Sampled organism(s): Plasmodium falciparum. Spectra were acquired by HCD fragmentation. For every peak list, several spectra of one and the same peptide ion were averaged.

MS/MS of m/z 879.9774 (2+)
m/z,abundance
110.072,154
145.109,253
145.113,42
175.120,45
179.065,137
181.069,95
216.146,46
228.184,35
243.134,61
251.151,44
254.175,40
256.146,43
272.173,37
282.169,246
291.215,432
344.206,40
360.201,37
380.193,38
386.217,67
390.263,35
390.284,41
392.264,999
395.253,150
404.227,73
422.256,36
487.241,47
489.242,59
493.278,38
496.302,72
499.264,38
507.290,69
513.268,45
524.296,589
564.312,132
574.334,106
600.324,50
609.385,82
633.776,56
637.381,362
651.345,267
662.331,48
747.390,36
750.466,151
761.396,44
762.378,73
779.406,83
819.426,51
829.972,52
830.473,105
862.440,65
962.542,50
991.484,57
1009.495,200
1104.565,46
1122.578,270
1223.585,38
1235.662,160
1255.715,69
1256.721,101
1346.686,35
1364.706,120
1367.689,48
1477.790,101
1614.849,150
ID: (itraq4)-HLEILETQSGDTK(itraq4), high
Modified residues: an iTRAQ 4-plex tag on the N-terminus and an iTRAQ 4-plex tag on K13
Theoretical neutral mass: 1757.9403 Da
Cleavages seen: 11 of 12
Residues whose order the peaks leave open: E6-T7
Assigned peaks: y1 = 291.215, y2 = 392.264, y3 = 507.290, y4 = 564.312, y5 = 651.345, y6 = 779.406, y8 = 1009.495, y9 = 1122.578, y10 = 1235.662, y11 = 1364.706, y12 = 1477.790, b1 = 282.169, b2 = 395.253, b3 = 524.296, b4 = 637.381, b5 = 750.466, b11 = 1367.689, y6-H2O = 761.396, y6-NH3 = 762.378, y7-H2O = 862.440, y8-H2O = 991.484, y9-H2O = 1104.565, y11-H2O = 1346.686, b7-H2O = 962.542, a1 = 254.175, a3 = 496.302, a4 = 609.385, int LE = 243.134, imm. H = 110.072, cleaved tag = 145.109